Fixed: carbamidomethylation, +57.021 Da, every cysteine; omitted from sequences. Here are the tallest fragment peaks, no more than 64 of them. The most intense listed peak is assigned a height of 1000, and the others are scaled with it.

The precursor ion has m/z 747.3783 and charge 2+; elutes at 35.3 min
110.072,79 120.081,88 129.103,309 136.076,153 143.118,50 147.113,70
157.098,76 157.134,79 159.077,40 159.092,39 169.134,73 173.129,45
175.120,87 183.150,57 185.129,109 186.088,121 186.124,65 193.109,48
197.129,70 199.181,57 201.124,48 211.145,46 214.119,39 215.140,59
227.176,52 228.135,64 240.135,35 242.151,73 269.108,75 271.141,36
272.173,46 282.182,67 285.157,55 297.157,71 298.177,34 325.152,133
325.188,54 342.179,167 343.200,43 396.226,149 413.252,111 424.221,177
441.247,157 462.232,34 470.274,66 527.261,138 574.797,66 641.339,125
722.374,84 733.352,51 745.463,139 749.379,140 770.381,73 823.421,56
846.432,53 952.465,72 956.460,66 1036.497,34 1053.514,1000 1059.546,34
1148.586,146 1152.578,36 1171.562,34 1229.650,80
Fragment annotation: 129.103 = a2, 157.098 = b2, 159.092 = immonium W, 169.134 = int. VP-CO, 175.120 = y1, 186.088 = int. AN, 186.124 = int. NV-CO, 197.129 = int. VP, 214.119 = int. NV, 228.135 = b3, 272.173 = y2, 285.157 = int. VAN, 325.152 = b4-NH3, 342.179 = b4, 413.252 = a5, 424.221 = b5-NH3, 441.247 = b5, 470.274 = y4, 527.261 = y9++, 641.339 = y6, 770.381 = y7, 956.460 = y8, 1036.497 = y9-NH3, 1053.514 = y9, 1152.578 = y10
Peptide: GVANVPWEGNPTPR - high, 99%
Modifications: none | Elemental formula: C66H100N20O20 | Share of listed intensity explained: 55% | Bonds covered: 10 of 13 | Precursor neutral mass: 1492.742 Da | Order not fixed by the main ion series: G1-V2, G9-N10, P11-T12

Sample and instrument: Sample conditions: organism: mouse cecal microbiota; treatment: 100% U-13C glucose labelling; medium: deoxygenated M9 medium with 0.3 g/L sodium thioglycolate; setting: anaerobic incubation. Protease: trypsin. The instrument in this experiment was Orbitrap Fusion Lumos; ions were fragmented by HCD.